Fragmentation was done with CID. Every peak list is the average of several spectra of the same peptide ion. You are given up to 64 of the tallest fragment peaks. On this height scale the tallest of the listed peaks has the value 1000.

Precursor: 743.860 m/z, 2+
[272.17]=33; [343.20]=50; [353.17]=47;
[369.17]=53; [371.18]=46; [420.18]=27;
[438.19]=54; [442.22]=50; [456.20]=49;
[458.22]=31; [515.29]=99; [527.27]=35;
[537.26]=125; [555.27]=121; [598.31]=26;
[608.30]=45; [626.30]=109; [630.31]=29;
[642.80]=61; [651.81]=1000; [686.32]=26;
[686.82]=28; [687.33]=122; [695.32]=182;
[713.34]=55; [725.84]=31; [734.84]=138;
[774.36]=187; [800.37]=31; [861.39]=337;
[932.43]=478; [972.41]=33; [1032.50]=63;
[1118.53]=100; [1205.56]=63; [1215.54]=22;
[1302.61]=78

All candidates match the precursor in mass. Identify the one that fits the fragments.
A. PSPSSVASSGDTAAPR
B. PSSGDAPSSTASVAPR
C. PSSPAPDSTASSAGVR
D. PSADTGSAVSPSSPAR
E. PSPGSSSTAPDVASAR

Select A (PSPSSVASSGDTAAPR).

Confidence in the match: almost certain, 99%
Ions assigned: 272.17 = y2; 369.17 = b4; 371.18 = int. PSSV; 438.19 = b5-H2O; 442.22 = int. PSSVA; 456.20 = b5; 515.29 = y5; 527.27 = a6; 537.26 = b6-H2O; 555.27 = b6; 598.31 = a7; 608.30 = b7-H2O; 626.30 = b7; 630.31 = y6; 642.80 = y14-H2O^2; 651.81 = y14^2; 686.32 = y15-H2O^2; 686.82 = y15-H2O^2 13C; 687.33 = y7; 695.32 = y15^2; 713.34 = b8; 734.84 = parent-H2O^2; 774.36 = y8; 800.37 = b9; 861.39 = y9; 932.43 = y10; 972.41 = b11; 1118.53 = y12; 1205.56 = y13; 1215.54 = b14; 1302.61 = y14